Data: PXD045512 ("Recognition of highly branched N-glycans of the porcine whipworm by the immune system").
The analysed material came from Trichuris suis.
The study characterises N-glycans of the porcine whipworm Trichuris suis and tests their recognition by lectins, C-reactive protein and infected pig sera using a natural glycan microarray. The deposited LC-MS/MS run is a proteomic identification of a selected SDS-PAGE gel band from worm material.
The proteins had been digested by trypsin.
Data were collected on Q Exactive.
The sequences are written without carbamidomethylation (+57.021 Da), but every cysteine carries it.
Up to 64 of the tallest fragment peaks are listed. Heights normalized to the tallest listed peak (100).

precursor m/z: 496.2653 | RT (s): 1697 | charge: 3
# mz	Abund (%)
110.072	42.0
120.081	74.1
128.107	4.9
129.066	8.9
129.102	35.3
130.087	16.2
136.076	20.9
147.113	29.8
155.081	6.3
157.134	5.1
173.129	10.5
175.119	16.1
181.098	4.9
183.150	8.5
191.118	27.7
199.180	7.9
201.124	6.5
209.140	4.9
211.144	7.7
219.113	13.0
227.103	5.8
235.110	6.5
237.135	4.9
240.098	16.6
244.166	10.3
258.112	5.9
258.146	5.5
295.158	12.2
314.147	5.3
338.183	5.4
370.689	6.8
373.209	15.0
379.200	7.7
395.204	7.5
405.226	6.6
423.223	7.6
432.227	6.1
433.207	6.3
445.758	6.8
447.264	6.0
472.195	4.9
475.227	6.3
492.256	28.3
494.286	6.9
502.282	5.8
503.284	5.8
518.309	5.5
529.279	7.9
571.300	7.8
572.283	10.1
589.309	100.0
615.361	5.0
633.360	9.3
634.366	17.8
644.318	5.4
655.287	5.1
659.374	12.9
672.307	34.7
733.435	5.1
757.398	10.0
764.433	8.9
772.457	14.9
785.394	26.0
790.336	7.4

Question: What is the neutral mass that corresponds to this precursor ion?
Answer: 1485.774 Da [(m/z − 1.00728) × 3].

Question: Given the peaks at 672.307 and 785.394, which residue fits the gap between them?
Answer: A difference of 113.087 is observed; it matches leucine or isoleucine (L/I), residue mass 113.084.

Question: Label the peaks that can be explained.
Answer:
| m/z | ion |
|---|---|
| 110.072 | Imm-H |
| 136.076 | Imm-Y |
| 173.129 | a2 |
| 175.119 | y1 |
| 201.124 | b2 |
| 295.158 | y5^2 |
| 338.183 | b3 |
| 395.204 | b4 |
| 472.195 | int. HGYN |
| 475.227 | y4-NH3 |
| 492.256 | y4 |
| 572.283 | y5-NH3 |
| 589.309 | y5 |
| 644.318 | a6 |
| 655.287 | b6-NH3 |
| 672.307 | b6 |
| 757.398 | a7 |
| 785.394 | b7 |

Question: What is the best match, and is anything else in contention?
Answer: LSHGYNIIPPGYR
How sure: 0.99
Close rivals: -

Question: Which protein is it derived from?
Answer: Uncharacterized protein (M513_05126, A0A085MA61), residues 232 to 244.

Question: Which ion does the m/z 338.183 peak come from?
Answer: At m/z 338.183 the ion is b3, which denotes the first 3 residues (LSH), charge 1+.

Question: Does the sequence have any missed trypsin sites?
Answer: No, none.